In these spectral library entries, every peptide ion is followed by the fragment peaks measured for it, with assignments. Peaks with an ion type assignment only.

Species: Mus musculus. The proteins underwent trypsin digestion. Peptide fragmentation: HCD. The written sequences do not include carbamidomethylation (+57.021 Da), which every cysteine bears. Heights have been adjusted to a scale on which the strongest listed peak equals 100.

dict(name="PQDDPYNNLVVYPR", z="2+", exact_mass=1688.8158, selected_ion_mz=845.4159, peakList={136.076: (15, "Imm-Y"), 175.119: (18, "y1"), 198.123: (12, "a2"), 226.119: (40, "b2"), 233.128: (4, "internal-PY-CO"), 244.094: (4, "internal-QD"), 255.144: (5, "y2-NH3"), 261.123: (4, "internal-PY"), 272.172: (32, "y2"), 324.119: (4, "b3-NH3"), 341.147: (22, "b3"), 359.119: (10, "internal-QDD"), 375.165: (5, "internal-PYN"), 435.235: (44, "y3"), 438.161: (4, "b4-H2O"), 439.146: (13, "b4-NH3"), 456.172: (65, "b4"), 534.303: (26, "y4"), 633.372: (22, "y5"), 746.463: (11, "y6"), 787.878: (4, "y13-H2O 2+"), 836.899: (6, "prec-NH3 2+"), 860.499: (13, "y7"), 944.370: (5, "b8"), 974.539: (13, "y8"), 1137.602: (13, "y9"), 1156.516: (4, "b10"), 1234.657: (100, "y10"), 1255.601: (4, "b11"), 1349.696: (15, "y11"), 1464.713: (33, "y12")})
Chance of being right: 99%